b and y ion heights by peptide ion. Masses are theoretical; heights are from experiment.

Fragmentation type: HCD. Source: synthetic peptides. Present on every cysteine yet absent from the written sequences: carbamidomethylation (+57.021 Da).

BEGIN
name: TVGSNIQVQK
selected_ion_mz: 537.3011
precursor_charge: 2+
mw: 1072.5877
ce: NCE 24
(873.479;100) "y8+",
(201.123;37) "b2+",
(502.298;6) "y4+",
(486.777;5) "y9++",
(816.457;5) "y7+",
(147.113;4) "y1+",
(258.145;4) "b3+",
(437.243;4) "y8++",
(729.425;4) "y6+",
(275.171;3) "y2+",
(374.240;3) "y3+",
(615.382;3) "y5+",
(345.177;1) "b4+",
(700.362;1) "b7+",
(927.489;1) "b9+"
END

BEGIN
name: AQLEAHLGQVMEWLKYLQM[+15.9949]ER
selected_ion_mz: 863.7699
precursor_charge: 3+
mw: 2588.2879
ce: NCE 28
(913.950;100) "y14++",
(200.103;88) "b2+",
(855.403;88) "y6+",
(1039.021;71) "y16++",
(983.498;53) "y7+",
(1307.641;53) "b12+",
(970.492;47) "y15++",
(1074.540;47) "y17++",
(1139.061;47) "y18++",
(763.410;41) "b7+",
(650.326;35) "b6+",
(692.340;35) "y5+",
(1195.603;35) "y19++",
(641.834;29) "y9++",
(313.187;24) "b3+",
(451.197;24) "y3+",
(579.255;24) "y4+",
(654.324;24) "b12++",
(747.364;24) "b13++",
(948.490;24) "b9+",
(1047.558;24) "b10+",
(1096.582;24) "y8+",
(175.119;18) "y1+",
(442.230;18) "b4+",
(492.253;18) "y7++",
(1606.805;18) "b14+",
(474.749;12) "b9++",
(513.267;12) "b5+",
(524.283;12) "b10++",
(548.795;12) "y8++",
(706.356;12) "y10++",
(821.410;12) "y12++",
(1178.599;12) "b11+",
(1282.661;12) "y9+",
(1493.721;12) "b13+",
(803.906;6) "b14++"
END

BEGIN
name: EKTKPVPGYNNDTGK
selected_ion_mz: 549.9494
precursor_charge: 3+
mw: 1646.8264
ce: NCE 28
(483.220;100) "y9++",
(965.432;19) "y9+",
(648.295;13) "y6+",
(683.409;13) "b6+",
(305.182;12) "y3+",
(868.380;12) "y8+",
(695.852;11) "y13++",
(534.252;6) "y5+",
(811.358;5) "y7+",
(147.113;3) "y1+",
(204.134;3) "y2+",
(406.183;3) "y7++",
(487.287;3) "b4+",
(581.280;3) "y11++",
(645.328;3) "y12++",
(258.145;2) "b2+",
(420.209;2) "y4+",
(672.333;2) "b12++",
(1161.553;2) "y11+",
(324.651;1) "y6++",
(500.777;1) "b9++"
END

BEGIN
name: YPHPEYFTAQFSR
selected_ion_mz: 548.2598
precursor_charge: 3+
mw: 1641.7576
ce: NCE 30
(537.278;100) "y4+",
(608.315;88) "y5+",
(409.219;73) "y3+",
(709.363;62) "y6+",
(787.341;56) "b6+",
(934.409;33) "b7+",
(262.151;19) "y2+",
(398.182;19) "b3+",
(624.278;19) "b5+",
(175.119;12) "y1+",
(1035.457;11) "b8+",
(856.431;8) "y7+",
(1106.494;7) "b9+",
(261.123;5) "b2+",
(394.174;5) "b6++",
(495.235;5) "b4+",
(518.232;5) "b8++",
(269.143;3) "y4++",
(1245.590;3) "y10+",
(205.113;2) "y3++",
(312.642;2) "b5++",
(355.185;2) "y6++",
(304.661;1) "y5++",
(467.708;1) "b7++",
(553.751;1) "b9++",
(623.299;1) "y10++",
(740.354;1) "y12++",
(1234.553;1) "b10+"
END

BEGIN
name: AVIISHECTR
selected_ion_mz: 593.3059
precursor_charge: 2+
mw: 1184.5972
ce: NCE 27
(789.331;100) "y6+",
(508.253;88) "y8++",
(902.415;59) "y7+",
(284.197;58) "b3+",
(451.711;47) "y7++",
(702.299;36) "y5+",
(171.113;29) "b2+",
(1015.499;26) "y8+",
(395.169;25) "y6++",
(565.240;18) "y4+",
(557.787;11) "y9++",
(351.653;9) "y5++",
(397.281;9) "b4+",
(436.197;7) "y3+",
(175.119;4) "y1+",
(484.313;4) "b5+",
(621.372;3) "b6+",
(750.414;3) "b7+",
(276.167;2) "y2+",
(1011.493;2) "b9+"
END

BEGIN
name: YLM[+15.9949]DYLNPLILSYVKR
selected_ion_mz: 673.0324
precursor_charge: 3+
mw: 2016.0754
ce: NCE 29
(870.971;100) "y14++",
(765.462;95) "y6+",
(878.546;80) "y7+",
(652.378;72) "y5+",
(1088.683;65) "y9+",
(797.454;55) "y13++",
(544.845;50) "y9++",
(929.407;43) "b7+",
(277.155;41) "b2+",
(658.408;30) "y11++",
(739.940;27) "y12++",
(601.866;26) "y10++",
(1202.726;21) "y10+",
(424.190;20) "b3+",
(539.217;17) "b4+",
(565.346;17) "y4+",
(175.119;14) "y1+",
(702.280;13) "b5+",
(815.364;11) "b6+",
(439.777;9) "y7++",
(927.513;9) "y15++",
(1139.544;9) "b9+",
(383.235;8) "y6++",
(402.282;8) "y3+",
(991.630;8) "y8+",
(1315.810;7) "y11+",
(303.214;6) "y2+",
(326.692;6) "y5++",
(1026.460;4) "b8+",
(1252.628;3) "b10+"
END

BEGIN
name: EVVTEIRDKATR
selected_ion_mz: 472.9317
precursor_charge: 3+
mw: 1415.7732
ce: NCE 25
(594.838;100) "y10++",
(545.304;90) "y9++",
(494.780;20) "y8++",
(430.259;16) "y7++",
(229.118;8) "b2+",
(373.717;4) "y6++",
(644.373;4) "y11++",
(347.204;2) "y3+",
(475.299;2) "y4+",
(238.153;1) "y4++",
(590.326;1) "y5+"
END

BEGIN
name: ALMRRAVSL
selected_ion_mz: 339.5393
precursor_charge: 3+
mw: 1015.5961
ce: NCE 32
(314.689;100) "b5++",
(416.745;65) "y7++",
(132.102;44) "y1+",
(350.208;40) "b6++",
(443.258;34) "b8++",
(399.742;27) "b7++",
(473.287;24) "y8++",
(185.128;18) "b2+",
(219.134;17) "y2+",
(798.477;5) "b7+",
(472.270;4) "b4+",
(699.408;4) "b6+",
(545.341;2) "y5+",
(628.371;2) "b5+"
END

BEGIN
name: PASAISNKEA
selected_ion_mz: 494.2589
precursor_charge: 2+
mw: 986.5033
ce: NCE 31
(169.097;100) "b2+",
(819.421;71) "y8+",
(327.166;63) "b4+",
(890.458;47) "y9+",
(548.267;45) "y5+",
(256.129;42) "b3+",
(440.250;29) "b5+",
(347.193;27) "y3+",
(661.352;27) "y6+",
(449.735;22) "b9++",
(732.389;19) "y7+",
(461.235;14) "y4+",
(527.282;10) "b6+",
(769.420;9) "b8+",
(641.325;7) "b7+",
(219.098;6) "y2+",
(331.179;5) "y6++"
END

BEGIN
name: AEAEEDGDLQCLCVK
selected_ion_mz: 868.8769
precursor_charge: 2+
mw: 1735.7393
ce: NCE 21
(768.837;100) "y13++",
(679.327;81) "y5+",
(406.212;79) "y3+",
(1092.518;72) "y9+",
(1207.545;72) "y10+",
(1336.587;69) "y11+",
(807.385;64) "y6+",
(201.087;44) "b2+",
(920.469;42) "y7+",
(401.167;41) "b4+",
(645.236;41) "b6+",
(930.369;37) "b9+",
(147.113;36) "y1+",
(530.209;35) "b5+",
(246.181;31) "y2+",
(519.296;31) "y4+",
(733.319;30) "y12++",
(1058.427;30) "b10+",
(817.285;29) "b8+",
(272.124;27) "b3+",
(1590.641;24) "b14+",
(1331.542;22) "b12+",
(1035.496;20) "y8+",
(1465.630;17) "y12+",
(1536.667;13) "y13+",
(1218.458;12) "b11+",
(1491.573;11) "b13+",
(668.797;9) "y11++",
(702.258;9) "b7+",
(833.358;6) "y14++"
END

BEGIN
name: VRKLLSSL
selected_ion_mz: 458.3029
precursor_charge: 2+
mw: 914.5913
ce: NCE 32
(219.134;100) "y2+",
(610.440;98) "b5+",
(132.102;67) "y1+",
(697.472;50) "b6+",
(497.356;42) "b4+",
(784.504;27) "b7+",
(392.756;25) "b7++",
(349.240;18) "b6++",
(384.272;17) "b3+",
(306.166;16) "y3+",
(256.177;13) "b2+",
(305.724;11) "b5++",
(660.429;5) "y6+",
(249.182;4) "b4++",
(816.530;3) "y7+",
(408.769;2) "y7++",
(419.250;2) "y4+"
END